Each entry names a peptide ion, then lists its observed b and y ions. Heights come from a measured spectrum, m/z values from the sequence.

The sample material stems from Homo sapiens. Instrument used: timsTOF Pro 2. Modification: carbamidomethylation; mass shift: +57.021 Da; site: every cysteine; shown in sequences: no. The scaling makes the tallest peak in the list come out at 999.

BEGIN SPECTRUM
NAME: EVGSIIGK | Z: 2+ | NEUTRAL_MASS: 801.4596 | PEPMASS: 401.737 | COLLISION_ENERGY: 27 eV
|Peak|Peak m/z|Relative|assignment|
|---:|---:|---:|---:|
|1|229.118|362|b2|
|2|317.218|602|y3|
|3|430.302|294|y4|
|4|517.334|172|y5|
|5|574.356|999|y6|
|6|673.424|313|y7|
END SPECTRUM

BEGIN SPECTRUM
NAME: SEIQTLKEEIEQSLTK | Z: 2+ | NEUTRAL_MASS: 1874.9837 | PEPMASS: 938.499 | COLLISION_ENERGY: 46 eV
|Peak|Peak m/z|Relative|assignment|
|---:|---:|---:|---:|
|1|361.245|683|y3|
|2|448.277|478|y4|
|3|458.225|879|b4|
|4|559.272|802|b5|
|5|672.356|973|b6|
|6|705.378|367|y6|
|7|818.462|734|y7|
|8|929.494|999|b8|
|9|947.504|768|y8|
|10|1058.536|435|b9|
|11|1076.547|692|y9|
|12|1171.620|171|b10|
|13|1204.642|367|y10|
|14|1317.726|213|y11|
|15|1418.774|384|y12|
END SPECTRUM

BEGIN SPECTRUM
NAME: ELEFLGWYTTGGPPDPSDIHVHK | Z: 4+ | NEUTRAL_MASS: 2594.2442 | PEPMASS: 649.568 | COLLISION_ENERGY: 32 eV
|Peak|Peak m/z|Relative|assignment|
|---:|---:|---:|---:|
|1|284.172|420|y2|
|2|372.177|409|b3|
|3|466.751|537|y8²⁺|
|4|519.245|462|b4|
|5|520.299|521|y4|
|6|524.265|244|y9²⁺|
|7|572.791|53|y10²⁺|
|8|621.317|909|y11²⁺|
|9|632.329|600|b5|
|10|633.383|255|y5|
|11|649.828|808|y12²⁺|
|12|678.339|999|y13²⁺|
|13|689.350|345|b6|
|14|728.863|563|y14²⁺|
|15|748.410|117|y6|
|16|779.386|542|y15²⁺|
|17|835.442|191|y7|
|18|875.430|383|b7|
|19|932.495|935|y8|
|20|982.469|367|y18²⁺|
|21|1038.493|308|b8|
|22|1047.522|260|y9|
|23|1144.575|271|y10|
|24|1298.649|223|y12|
|25|1355.670|64|y13|
END SPECTRUM

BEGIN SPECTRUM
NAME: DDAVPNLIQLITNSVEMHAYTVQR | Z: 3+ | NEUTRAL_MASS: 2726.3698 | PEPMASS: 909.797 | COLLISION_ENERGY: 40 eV
|Peak|Peak m/z|Relative|assignment|
|---:|---:|---:|---:|
|1|231.061|704|b2|
|2|302.098|745|b3|
|3|725.346|516|b7|
|4|737.394|753|y6|
|5|824.909|614|y14²⁺|
|6|1164.112|999|y20²⁺|
END SPECTRUM

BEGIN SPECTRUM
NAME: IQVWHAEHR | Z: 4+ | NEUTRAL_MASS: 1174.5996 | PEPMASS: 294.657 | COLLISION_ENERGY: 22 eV
|Peak|Peak m/z|Relative|assignment|
|---:|---:|---:|---:|
|1|312.178|980|y2|
|2|325.162|841|y5²⁺|
|3|341.218|63|b3|
|4|441.220|740|y3|
|5|512.258|980|y4|
|6|649.316|999|y5|
|7|664.357|57|b5|
END SPECTRUM

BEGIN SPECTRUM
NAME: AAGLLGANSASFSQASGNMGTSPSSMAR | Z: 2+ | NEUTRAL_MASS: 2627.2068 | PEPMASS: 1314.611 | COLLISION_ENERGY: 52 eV
|Peak|Peak m/z|Relative|assignment|
|---:|---:|---:|---:|
|1|200.103|99|b3|
|2|426.271|736|b5|
|3|464.229|746|y4|
|4|735.345|867|y7|
|5|755.405|944|b9|
|6|826.442|999|b10|
|7|1024.455|999|y10|
|8|1060.542|834|b12|
|9|1147.574|527|b13|
|10|1195.519|99|y12|
END SPECTRUM

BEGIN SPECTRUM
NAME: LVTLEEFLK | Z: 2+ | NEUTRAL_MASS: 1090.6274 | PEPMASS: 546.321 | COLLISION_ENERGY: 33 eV
|Peak|Peak m/z|Relative|assignment|
|---:|---:|---:|---:|
|1|260.197|541|y2|
|2|314.207|280|b3|
|3|407.265|463|y3|
|4|536.308|215|y4|
|5|665.350|365|y5|
|6|778.435|354|y6|
|7|879.482|999|y7|
|8|978.551|199|y8|
END SPECTRUM

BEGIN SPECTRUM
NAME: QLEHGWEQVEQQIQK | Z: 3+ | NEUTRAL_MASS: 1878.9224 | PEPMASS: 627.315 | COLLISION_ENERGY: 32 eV
|Peak|Peak m/z|Relative|assignment|
|---:|---:|---:|---:|
|1|388.255|330|y3|
|2|516.314|999|y4|
|3|554.265|999|b9²⁺|
|4|644.373|288|y5|
|5|751.352|279|b6|
|6|773.415|525|y6|
|7|872.484|652|y7|
|8|876.439|889|y14²⁺|
|9|880.395|703|b7|
|10|1000.542|347|y8|
|11|1008.453|804|b8|
END SPECTRUM

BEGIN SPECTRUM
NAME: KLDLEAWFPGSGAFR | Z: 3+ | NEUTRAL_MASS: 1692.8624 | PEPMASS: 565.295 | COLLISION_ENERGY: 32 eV
|Peak|Peak m/z|Relative|assignment|
|---:|---:|---:|---:|
|1|346.180|128|y7²⁺|
|2|393.224|99|y3|
|3|450.246|98|y4|
|4|470.297|157|b4|
|5|537.278|165|y5|
|6|594.299|428|y6|
|7|599.340|57|b5|
|8|669.336|75|y12²⁺|
|9|670.377|87|b6|
|10|691.352|999|y7|
|11|838.421|82|y8|
|12|856.456|222|b7|
|13|1003.525|200|b8|
|14|1024.500|70|y9|
END SPECTRUM

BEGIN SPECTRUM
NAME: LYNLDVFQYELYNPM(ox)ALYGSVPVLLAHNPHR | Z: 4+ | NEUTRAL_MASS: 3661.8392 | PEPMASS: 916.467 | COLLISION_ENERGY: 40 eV
|Peak|Peak m/z|Relative|assignment|
|---:|---:|---:|---:|
|1|391.198|443|b3|
|2|504.282|796|b4|
|3|523.274|413|y4|
|4|577.333|804|y10²⁺|
|5|619.309|616|b5|
|6|626.867|789|y11²⁺|
|7|660.332|376|y5|
|8|698.894|864|y13²⁺|
|9|718.377|541|b6|
|10|731.370|451|y6|
|11|780.426|789|y14²⁺|
|12|836.968|917|y15²⁺|
|13|844.454|481|y7|
|14|865.445|541|b7|
|15|872.486|346|y16²⁺|
|16|946.004|909|y17²⁺|
|17|957.538|360|y8|
|18|993.504|98|b8|
|19|994.530|999|y18²⁺|
|20|1051.552|623|y19²⁺|
|21|1153.659|421|y10|
|22|1156.567|834|b9|
|23|1189.625|368|y21²⁺|
|24|1285.610|511|b10|
|25|1398.694|180|b11|
|26|1399.708|173|y24²⁺|
|27|1672.928|315|y15|
END SPECTRUM

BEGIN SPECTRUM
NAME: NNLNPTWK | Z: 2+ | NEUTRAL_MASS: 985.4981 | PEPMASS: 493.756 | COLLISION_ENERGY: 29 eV
|Peak|Peak m/z|Relative|assignment|
|---:|---:|---:|---:|
|1|434.240|329|y3|
|2|531.293|999|y4|
|3|645.336|804|y5|
|4|758.420|487|y6|
|5|872.462|262|y7|
END SPECTRUM

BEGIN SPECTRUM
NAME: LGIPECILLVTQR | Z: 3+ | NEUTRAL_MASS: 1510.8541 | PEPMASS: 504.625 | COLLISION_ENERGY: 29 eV
|Peak|Peak m/z|Relative|assignment|
|---:|---:|---:|---:|
|1|284.197|870|b3|
|2|404.225|537|y3|
|3|503.294|601|y4|
|4|616.378|978|y5|
|5|670.323|999|b6|
|6|729.462|677|y6|
|7|783.407|634|b7|
|8|896.491|462|b8|
|9|1002.576|881|y8|
|10|1131.619|526|y9|
END SPECTRUM

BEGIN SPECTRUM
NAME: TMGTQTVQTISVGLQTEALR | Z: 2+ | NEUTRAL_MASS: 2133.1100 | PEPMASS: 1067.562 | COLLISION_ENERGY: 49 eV
|Peak|Peak m/z|Relative|assignment|
|---:|---:|---:|---:|
|1|233.095|234|b2|
|2|290.117|321|b3|
|3|391.165|304|b4|
|4|488.283|134|y4|
|5|519.223|230|b5|
|6|589.330|274|y5|
|7|620.271|210|b6|
|8|719.339|180|b7|
|9|830.473|247|y7|
|10|847.398|281|b8|
|11|887.495|999|y8|
|12|948.445|244|b9|
|13|986.563|124|y9|
|14|1061.530|241|b10|
|15|1073.595|291|y10|
|16|1287.727|130|y12|
|17|1415.785|247|y13|
|18|1514.854|97|y14|
END SPECTRUM